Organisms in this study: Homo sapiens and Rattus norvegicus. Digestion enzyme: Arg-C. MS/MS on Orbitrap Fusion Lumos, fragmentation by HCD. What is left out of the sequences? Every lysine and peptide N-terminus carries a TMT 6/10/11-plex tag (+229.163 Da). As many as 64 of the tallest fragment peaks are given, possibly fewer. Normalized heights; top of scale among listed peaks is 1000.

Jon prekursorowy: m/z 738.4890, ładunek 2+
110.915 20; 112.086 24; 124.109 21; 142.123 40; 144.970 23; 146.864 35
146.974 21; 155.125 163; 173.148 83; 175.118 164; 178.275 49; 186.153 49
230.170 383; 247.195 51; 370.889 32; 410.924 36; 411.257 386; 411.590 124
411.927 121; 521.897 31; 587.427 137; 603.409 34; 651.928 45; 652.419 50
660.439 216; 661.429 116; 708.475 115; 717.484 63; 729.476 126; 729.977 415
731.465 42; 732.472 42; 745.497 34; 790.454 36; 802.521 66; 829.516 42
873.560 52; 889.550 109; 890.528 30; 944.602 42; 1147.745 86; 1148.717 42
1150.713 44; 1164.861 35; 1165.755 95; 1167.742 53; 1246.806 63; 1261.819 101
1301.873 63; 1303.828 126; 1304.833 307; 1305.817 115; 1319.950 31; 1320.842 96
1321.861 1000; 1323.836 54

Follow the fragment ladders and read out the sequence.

Precursor record: m/z 738.4890 | charge 2+ | neutral mass 1474.963 Da.

y series, reading in from the C-terminus, initial value water plus a proton (19.018):
y1 175.118: +156.100 = R
y3 603.409: +428.291 = perhaps A + K(+229.16) (order unknown)
y? 731.465: +128.056 = perhaps Q, or A + G (order unknown)
y? 889.550: +158.085 = perhaps A + S, or G + T (order unknown)
End of the y ladder to MH+: 586.42 = K(+229.16) with the terminal +229.16

b series, read from the N-terminus, starting from a proton (1.007):
b1 587.427: +586.420 = K(+229.16) with the terminal +229.16
b3 745.497: +158.070 = perhaps A + S, or G + T (order unknown)
b4 802.521: +57.024 = G
b5 873.560: +71.039 = A
b6 944.602: +71.042 = A
b7 1301.873: +357.271 = K(+229.16)
Between the last b ion and the whole peptide (MH+ - H2O): 156.09 = R

From these steps alone: K(158.070 Da)GAAKR.

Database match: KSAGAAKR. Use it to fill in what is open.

The gap of 158.070 is SA, calculated 158.069.
Peptide mass: 1474.955 Da (calculated).

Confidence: confident, 98%
Fragment ions: 112.086 immonium R-NH3, 175.118 y1, 230.170 cleaved tag, 587.427 b1, 603.409 y3, 729.476 prec-H2O++, 729.977 prec-NH3++, 731.465 y5, 745.497 b3, 802.521 b4, 873.560 b5, 889.550 y7, 944.602 b6, 1301.873 b7